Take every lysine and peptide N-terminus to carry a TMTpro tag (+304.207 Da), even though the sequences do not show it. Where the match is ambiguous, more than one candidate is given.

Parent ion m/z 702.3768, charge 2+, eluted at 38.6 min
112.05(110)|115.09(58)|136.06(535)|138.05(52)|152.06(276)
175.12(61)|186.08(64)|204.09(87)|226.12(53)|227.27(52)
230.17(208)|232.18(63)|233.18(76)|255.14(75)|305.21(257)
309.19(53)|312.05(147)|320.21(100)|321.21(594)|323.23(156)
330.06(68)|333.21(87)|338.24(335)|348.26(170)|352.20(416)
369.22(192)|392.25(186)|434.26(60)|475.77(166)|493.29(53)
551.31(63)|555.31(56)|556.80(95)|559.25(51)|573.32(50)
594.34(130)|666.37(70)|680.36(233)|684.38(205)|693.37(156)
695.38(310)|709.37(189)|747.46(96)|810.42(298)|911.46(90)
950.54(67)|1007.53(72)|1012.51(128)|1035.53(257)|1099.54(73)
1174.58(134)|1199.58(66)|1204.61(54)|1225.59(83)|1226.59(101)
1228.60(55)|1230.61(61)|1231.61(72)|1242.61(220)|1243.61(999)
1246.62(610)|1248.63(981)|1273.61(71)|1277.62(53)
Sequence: STSETPQPPR
Reliability: near certain, 99%
Could also be: n/a
Error: +1.0 ppm; Backbone bonds with an ion: 6 of 9; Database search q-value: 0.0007; Protein: Mortality factor 4-like protein 1 (MORF4L1, Q9UBU8); Taxon: Homo sapiens; Cleavage: one end was not made by the enzyme
Fragment matches: y1 at 175.12, y3 at 369.22, y5 at 594.34, y6 at 695.38, y8 at 911.46, y9 at 1012.51, b1 at 392.25, b2 at 493.29, b4 at 709.37, b5 at 810.42, b7 at 1035.53, y2-NH3 at 255.14, y3-NH3 at 352.20, a7 at 1007.53, p-H2O++ at 693.37, tag ion at 305.21

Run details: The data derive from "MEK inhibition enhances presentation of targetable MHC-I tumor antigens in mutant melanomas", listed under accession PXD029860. Organism of origin: Homo sapiens. Sample details: strain: SK-MEL-28; material: melanoma cells. Enzyme: trypsin. Acquisition details: instrument Orbitrap Exploris 480, fragmentation HCD.